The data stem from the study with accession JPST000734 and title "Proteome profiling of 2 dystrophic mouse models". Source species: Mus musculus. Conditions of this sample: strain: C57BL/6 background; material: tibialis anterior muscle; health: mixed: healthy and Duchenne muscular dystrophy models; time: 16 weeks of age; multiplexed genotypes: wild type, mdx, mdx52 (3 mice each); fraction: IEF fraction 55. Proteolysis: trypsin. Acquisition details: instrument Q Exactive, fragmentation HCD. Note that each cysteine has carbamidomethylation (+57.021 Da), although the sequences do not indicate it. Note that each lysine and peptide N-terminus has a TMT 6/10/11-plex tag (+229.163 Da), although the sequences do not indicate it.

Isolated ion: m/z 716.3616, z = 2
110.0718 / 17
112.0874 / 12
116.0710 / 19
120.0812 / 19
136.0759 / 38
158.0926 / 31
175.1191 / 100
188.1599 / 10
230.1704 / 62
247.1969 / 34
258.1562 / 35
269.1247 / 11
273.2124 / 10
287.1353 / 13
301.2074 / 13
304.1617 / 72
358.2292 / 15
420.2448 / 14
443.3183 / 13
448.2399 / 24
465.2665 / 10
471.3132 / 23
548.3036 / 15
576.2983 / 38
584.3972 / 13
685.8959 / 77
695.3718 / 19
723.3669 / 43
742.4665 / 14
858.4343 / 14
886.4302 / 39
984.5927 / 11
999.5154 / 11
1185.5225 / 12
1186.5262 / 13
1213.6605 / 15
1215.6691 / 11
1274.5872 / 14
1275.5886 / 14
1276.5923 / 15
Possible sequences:
#1 W(diox)QFYLEER, 0.90
PTMs: dioxidation on W1
Calculated monoisotopic mass: 1430.7033 Da
Precursor mass error: +3.7 ppm
Bonds covered: 7 of 7
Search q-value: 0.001
Protein: Inactive ADP-ribosyltransferase ARH2 (Adprhl1, Q8BGK2)
Protein's organism: Mus musculus
Observed mass: 1430.709 Da
Annotation:
y1	175.1191
y2	304.1617
b1	448.2399
b2	576.2983
b3	723.3669
b4	886.4302
b5	999.5154
y1-NH3	158.0926
y2-NH3	287.1353
a1	420.2448
a2	548.3036
a3	695.3718
a4	858.4343
imm. R-NH3	112.0874
imm. F	120.0812
imm. Y	136.0759
intact tag	230.1704